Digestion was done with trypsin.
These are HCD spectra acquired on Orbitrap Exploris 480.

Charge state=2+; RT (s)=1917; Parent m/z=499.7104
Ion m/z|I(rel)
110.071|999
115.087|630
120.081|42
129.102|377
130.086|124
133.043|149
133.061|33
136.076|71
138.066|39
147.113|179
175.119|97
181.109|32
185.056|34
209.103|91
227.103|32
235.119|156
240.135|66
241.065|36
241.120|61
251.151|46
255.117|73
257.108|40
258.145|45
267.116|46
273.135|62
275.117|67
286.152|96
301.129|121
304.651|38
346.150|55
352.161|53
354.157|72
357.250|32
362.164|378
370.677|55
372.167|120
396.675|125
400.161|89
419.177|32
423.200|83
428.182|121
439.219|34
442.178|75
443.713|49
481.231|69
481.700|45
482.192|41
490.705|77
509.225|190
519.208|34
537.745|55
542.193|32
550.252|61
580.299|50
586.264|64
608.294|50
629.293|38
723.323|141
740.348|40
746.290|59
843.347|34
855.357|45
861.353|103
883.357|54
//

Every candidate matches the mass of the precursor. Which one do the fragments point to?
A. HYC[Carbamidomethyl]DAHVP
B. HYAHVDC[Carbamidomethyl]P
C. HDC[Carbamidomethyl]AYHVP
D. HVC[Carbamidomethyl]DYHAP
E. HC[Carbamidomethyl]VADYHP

Chosen: B (HYAHVDC[Carbamidomethyl]P).

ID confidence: 0.99
Assignments: [(861.35, "y7"), (301.13, "b2"), (372.17, "b3"), (509.23, "b4"), (255.12, "b4^2+"), (608.29, "b5"), (304.65, "b5^2+"), (723.32, "b6"), (362.16, "b6^2+"), (883.36, "b7"), (442.18, "b7^2+"), (843.35, "y7-H2O"), (354.16, "b3-H2O"), (273.14, "a2"), (481.23, "a4"), (580.30, "a5"), (855.36, "a7"), (490.71, "p-H2O^2+"), (181.11, "int. AH-CO"), (209.10, "int. AH"), (352.16, "int. HVD"), (423.20, "int. AHVD"), (110.07, "imm(H)"), (133.04, "imm(C(cam))"), (136.08, "imm(Y)")]